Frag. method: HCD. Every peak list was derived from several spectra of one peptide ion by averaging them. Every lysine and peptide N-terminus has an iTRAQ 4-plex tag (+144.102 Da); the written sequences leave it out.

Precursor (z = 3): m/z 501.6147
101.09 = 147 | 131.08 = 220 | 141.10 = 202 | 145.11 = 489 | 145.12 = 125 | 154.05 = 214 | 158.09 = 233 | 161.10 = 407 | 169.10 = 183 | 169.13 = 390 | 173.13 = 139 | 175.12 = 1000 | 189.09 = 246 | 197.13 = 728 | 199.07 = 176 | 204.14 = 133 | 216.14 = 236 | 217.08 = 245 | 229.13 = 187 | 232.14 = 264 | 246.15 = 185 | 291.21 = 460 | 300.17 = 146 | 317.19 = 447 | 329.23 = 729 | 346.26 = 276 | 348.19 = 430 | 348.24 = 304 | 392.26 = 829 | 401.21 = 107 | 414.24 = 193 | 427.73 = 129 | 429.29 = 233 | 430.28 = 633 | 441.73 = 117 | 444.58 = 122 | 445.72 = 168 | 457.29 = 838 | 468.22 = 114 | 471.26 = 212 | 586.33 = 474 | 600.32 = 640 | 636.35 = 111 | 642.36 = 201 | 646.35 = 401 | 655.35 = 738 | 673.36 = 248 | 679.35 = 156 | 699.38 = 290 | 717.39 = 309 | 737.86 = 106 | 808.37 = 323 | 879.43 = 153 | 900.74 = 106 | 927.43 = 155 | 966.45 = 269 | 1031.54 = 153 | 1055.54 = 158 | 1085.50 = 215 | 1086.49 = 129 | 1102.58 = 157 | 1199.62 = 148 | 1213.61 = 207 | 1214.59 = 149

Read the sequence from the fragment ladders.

The precursor sits at m/z 501.6147 with charge 3+, so the neutral mass is 1501.822 Da.

y series (read from the C-terminus; start 19.018, water plus a proton):
y1 175.12: +156.10 = R
y2 246.15: +71.03 = A
y3 317.19: +71.04 = A
y4 430.28: +113.09 = L/I
y6 646.35: +216.07 = possibly D + T, or E + S
y7 717.39: +71.04 = A
Gap between the last y ion and the whole peptide (MH+): 785.44 = a gap of unknown composition

Series: b; read from: N-terminus; start: a proton (1.007):
b1 216.14: +215.13 = A with the terminal +144.10
b2 329.23: +113.09 = L/I
b3 457.29: +128.06 = Q
b4 586.33: +129.04 = E
b5 673.36: +87.03 = S

Given the precursor mass, the b ion at 673.36 and the y ion at 717.39 break bonds that are 113.09 apart: L/I

Reading, N- to C-terminus: ALQESLA<216.07>LAAR (unresolved stretches are given as masses). L is written for L/I.

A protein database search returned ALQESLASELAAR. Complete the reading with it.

- SE: calculated 216.075, observed 216.07
Total: 1501.822 Da calculated, 1501.822 Da from the precursor.

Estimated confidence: 0.99
Fragment assignments:
175.12	y1
246.15	y2
317.19	y3
430.28	y4
646.35	y6
717.39	y7
216.14	b1
329.23	b2
457.29	b3
586.33	b4
673.36	b5
158.09	y1-NH3
229.13	y2-NH3
300.17	y3-NH3
699.38	y7-H2O
655.35	b5-H2O
1055.54	b9-H2O
429.29	a3
189.09	int ES-CO
199.07	int ES-H2O
217.08	int ES
401.21	int ESLA
145.11	intact tag